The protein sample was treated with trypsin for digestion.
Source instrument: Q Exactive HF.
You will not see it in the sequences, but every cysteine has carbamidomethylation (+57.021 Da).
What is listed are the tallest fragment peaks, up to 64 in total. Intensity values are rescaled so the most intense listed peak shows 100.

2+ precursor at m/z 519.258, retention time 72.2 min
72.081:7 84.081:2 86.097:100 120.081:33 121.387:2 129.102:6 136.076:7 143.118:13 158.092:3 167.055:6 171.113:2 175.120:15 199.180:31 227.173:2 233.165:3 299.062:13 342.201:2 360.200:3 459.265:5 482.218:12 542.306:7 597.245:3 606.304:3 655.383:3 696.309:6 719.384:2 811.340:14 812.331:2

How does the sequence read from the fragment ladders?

The 2+ precursor ion, m/z 519.258, has neutral mass 1036.501 Da.

Take water plus a proton (19.018) as the start and read the y series from the C-terminus:
y1 175.120: +156.102 = R
y3 482.218: +307.098 = maybe C(+57.02) + F; order not shown
y4 597.245: +115.027 = D
y5 696.309: +99.064 = V
y6 811.340: +115.031 = D
Remaining mass between the last y ion and MH+: 226.17 = a gap consistent with L/I + L/I

b ladder (N-terminus first), start = proton (1.007):
b2 227.173: +226.166 = a gap consistent with L/I + L/I
b3 342.201: +115.028 = D

Combined: [226.166]DVD[307.098]R. These steps give only the mass of each gap.

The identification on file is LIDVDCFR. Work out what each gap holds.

Gap 226.166 -> LI (226.168)
Gap 307.098 -> C[Carbamidomethyl]F (307.099)
The whole peptide comes to 1036.501 Da, against 1036.501 measured.

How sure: 99%
Matched peaks: [(86.097, "L/I immonium"), (120.081, "F immonium"), (199.180, "a2"), (175.120, "y1"), (811.340, "y6"), (482.218, "y3"), (72.081, "V immonium"), (696.309, "y5"), (597.245, "y4"), (158.092, "y1-17"), (342.201, "b3"), (227.173, "b2")]
Probably mixed in: GLFLM[Oxidation]VGQR/2 at m/z 518.78, with b2 171.113, y3 360.200, y4 459.265, y5 606.304, y6 719.384